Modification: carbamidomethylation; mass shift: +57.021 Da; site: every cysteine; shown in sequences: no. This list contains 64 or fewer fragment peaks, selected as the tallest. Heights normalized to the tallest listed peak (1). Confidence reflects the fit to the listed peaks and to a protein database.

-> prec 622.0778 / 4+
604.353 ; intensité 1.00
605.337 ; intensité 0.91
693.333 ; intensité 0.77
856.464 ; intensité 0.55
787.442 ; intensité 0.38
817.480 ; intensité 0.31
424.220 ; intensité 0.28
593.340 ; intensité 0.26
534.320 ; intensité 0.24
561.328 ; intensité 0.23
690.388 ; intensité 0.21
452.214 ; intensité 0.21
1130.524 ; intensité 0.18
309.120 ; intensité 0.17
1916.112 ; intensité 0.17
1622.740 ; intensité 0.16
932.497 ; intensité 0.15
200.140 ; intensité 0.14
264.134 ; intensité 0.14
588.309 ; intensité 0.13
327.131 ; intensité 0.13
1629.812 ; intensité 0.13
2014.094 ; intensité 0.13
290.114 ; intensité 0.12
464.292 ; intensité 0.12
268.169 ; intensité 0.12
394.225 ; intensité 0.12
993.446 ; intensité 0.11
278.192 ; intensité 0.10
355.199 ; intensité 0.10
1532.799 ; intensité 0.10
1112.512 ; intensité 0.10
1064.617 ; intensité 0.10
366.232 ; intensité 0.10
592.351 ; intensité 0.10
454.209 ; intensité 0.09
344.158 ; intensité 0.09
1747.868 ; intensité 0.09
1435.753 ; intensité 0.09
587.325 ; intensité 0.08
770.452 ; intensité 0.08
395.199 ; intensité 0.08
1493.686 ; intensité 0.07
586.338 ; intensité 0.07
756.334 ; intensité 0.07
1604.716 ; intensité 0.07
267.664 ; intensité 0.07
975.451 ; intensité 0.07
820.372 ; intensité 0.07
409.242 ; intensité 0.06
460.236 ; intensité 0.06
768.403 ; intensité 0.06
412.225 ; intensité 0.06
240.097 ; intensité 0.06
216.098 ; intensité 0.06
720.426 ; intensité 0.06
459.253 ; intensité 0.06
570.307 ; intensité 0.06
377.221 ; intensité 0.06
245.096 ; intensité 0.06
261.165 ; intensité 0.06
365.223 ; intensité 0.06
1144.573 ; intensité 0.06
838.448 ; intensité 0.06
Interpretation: QSQQPM(ox)K(+4)PIS(ph)PVK(+4)DPVSPASQK(+4)
Est. probability: 0.90
Modified residues: oxidation on M6, a SILAC label on K7, phosphorylation on S10, a SILAC label on K13 and a SILAC label on K22; Chemical formula: C103H162[2H]12N29O37PS; Calculated monoisotopic mass: 2484.2837 Da; Precursor mass error: -0.6 ppm; Backbone bonds with an ion: 9 of 21; Protein match: TP53-binding protein 1 (TP53BP1, Q12888); Position in protein: 1085-1106; Organism: Homo sapiens
Peaks accounted for:
366.232,y3 +SQK(+4)
534.320,y5 +PA
267.664,y5 2+
720.426,y7 +VS
817.480,y8 +P
409.242,y8 2+
932.497,y9 +D
1064.617,y10 +K(+4)
2014.094,y18
216.098,b2 +QS
344.158,b3 +Q
770.452,y15-H3PO4 2+
1916.112,y18-H3PO4
327.131,b3-NH3
454.209,b4-H2O
768.403,b13-H2O 2+
1747.868,b15-H2O

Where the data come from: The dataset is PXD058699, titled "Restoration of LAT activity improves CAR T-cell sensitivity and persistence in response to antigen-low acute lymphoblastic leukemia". Sample species: Homo sapiens. The proteins were cleaved with trypsin. The peptides were measured on Q Exactive HF-X. These are deconvoluted peaks, so an ion of higher charge, the precursor included, can appear at its 1+ m/z.